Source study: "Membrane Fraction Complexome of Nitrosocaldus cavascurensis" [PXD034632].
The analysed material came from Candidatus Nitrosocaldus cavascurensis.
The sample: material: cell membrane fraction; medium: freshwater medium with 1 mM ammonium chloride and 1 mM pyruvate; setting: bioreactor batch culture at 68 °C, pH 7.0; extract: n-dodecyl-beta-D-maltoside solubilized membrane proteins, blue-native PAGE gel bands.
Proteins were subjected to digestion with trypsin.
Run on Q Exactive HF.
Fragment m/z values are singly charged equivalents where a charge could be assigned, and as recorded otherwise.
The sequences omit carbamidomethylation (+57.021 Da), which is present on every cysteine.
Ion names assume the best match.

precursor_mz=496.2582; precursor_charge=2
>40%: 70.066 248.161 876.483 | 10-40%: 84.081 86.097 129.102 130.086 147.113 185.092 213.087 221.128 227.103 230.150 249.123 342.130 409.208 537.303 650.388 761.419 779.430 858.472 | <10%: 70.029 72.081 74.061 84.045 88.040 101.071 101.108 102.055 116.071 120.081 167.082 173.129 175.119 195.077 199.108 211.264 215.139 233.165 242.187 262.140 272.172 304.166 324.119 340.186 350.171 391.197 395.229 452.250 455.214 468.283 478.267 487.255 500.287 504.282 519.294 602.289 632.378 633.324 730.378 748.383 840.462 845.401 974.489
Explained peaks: 147.113 (y(1) +K), 262.140 (y(2) +D), 409.208 (y(3) +F), 537.303 (y(4) +K), 650.388 (y(5) +I), 779.430 (y(6) +E), 876.483 (y(7) +P), 213.087 (b(2) +DP), 342.130 (b(3) +E), 455.214 (b(4) +I), 730.378 (b(6) +KF), 845.401 (b(7) +D), 129.102 (y(1)-H2O), 130.086 (y(1)-NH3), 391.197 (y(3)-H2O), 519.294 (y(4)-H2O), 632.378 (y(5)-H2O), 761.419 (y(6)-H2O), 858.472 (y(7)-H2O), 195.077 (b(2)-H2O), 324.119 (b(3)-H2O), 88.040 (a(1)), 185.092 (a(2)), 487.255 (prec-H2O^2), 199.108 (int(PE-CO)), 227.103 (int(PE)), 242.187 (int(IK)), 340.186 (int(PEI)), 468.283 (int(PEIK)), 504.282 (int(IKFD)), 70.066 (imm(P)), 84.045 (imm(E-H2O)), 84.081 (imm(K-NH3)), 86.097 (imm(L/I)), 101.108 (imm(K)), 102.055 (imm(E)), 120.081 (imm(F))
Sequence: DPEIKFDK
ID confidence: 0.99
Elemental formula: C45H70N10O15
Error: -0.4 ppm
Share of listed intensity explained: 76%
Source protein: Putative Surface associated S-layer protein (NCAV_0187, A0A2K5AP30)
Neutral mass: 990.502 Da
Termini: one end was not made by the enzyme
Residues whose order the peaks leave open: none